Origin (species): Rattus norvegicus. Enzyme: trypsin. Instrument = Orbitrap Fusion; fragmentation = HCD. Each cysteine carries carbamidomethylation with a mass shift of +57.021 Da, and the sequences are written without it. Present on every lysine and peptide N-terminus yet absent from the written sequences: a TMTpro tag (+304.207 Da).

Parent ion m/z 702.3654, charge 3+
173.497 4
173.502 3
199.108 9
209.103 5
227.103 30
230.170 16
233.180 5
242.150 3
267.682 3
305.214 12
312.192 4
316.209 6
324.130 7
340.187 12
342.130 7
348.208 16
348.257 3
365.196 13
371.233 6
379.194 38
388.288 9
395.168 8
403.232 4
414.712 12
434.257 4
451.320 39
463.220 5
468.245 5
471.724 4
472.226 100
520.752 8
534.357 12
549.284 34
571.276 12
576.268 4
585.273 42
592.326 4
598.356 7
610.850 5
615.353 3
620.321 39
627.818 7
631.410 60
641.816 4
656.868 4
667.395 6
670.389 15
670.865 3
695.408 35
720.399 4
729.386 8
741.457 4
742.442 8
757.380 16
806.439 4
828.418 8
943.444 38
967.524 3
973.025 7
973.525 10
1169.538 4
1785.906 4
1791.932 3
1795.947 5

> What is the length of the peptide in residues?
Number of residues: 13.

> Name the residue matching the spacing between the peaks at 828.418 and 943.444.
gap=115.026; residue=aspartate (D); residue mass=115.027

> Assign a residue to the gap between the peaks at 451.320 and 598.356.
The gap amounts to 147.036; the matching residue is methionine (M) with oxidation at residue mass 147.035.

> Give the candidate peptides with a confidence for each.
EDAHADPEIQPM[Oxidation]K - 99%

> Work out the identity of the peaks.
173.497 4 ?
173.502 3 ?
199.108 9 int. PE-CO
209.103 5 int. AH
227.103 30 int. PE
230.170 16 ?
233.180 5 ?
242.150 3 int. IQ
267.682 3 ?
305.214 12 cleaved tag
312.192 4 ?
316.209 6 y3-CH4SO^2
324.130 7 int. DAH
340.187 12 int. PEI
342.130 7 int. DPE
348.208 16 y3^2
348.257 3 ?
365.196 13 ?
371.233 6 ?
379.194 38 b4^2
388.288 9 ?
395.168 8 int. DAHA
403.232 4 ?
414.712 12 b5^2
434.257 4 b1
451.320 39 y1
463.220 5 b6-H2O^2
468.245 5 int. PEIQ
471.724 4 ?
472.226 100 b6^2
520.752 8 b7^2
534.357 12 y2-CH4SO
549.284 34 b2
571.276 12 ?
576.268 4 b8-H2O^2
585.273 42 b8^2
592.326 4 a3
598.356 7 y2
610.850 5 ?
615.353 3 ?
620.321 39 b3
627.818 7 ?
631.410 60 y3-CH4SO
641.816 4 b9^2
656.868 4 ?
667.395 6 ?
670.389 15 ?
670.865 3 ?
695.408 35 y3
720.399 4 ?
729.386 8 a4
741.457 4 ?
742.442 8 ?
757.380 16 b4
806.439 4 y4-NH3
828.418 8 b5
943.444 38 b6
967.524 3 ?
973.025 7 ?
973.525 10 ?
1169.538 4 b8
1785.906 4 ?
1791.932 3 ?
1795.947 5 ?

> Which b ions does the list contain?
b1, b2, b3, b4, b5, b6, b7, b8 and b9.

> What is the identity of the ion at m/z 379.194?
m/z 379.194 is labelled b4^2, which refers to the first 4 residues (EDAH), charge 2+.

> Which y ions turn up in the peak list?
y1, y2 and y3.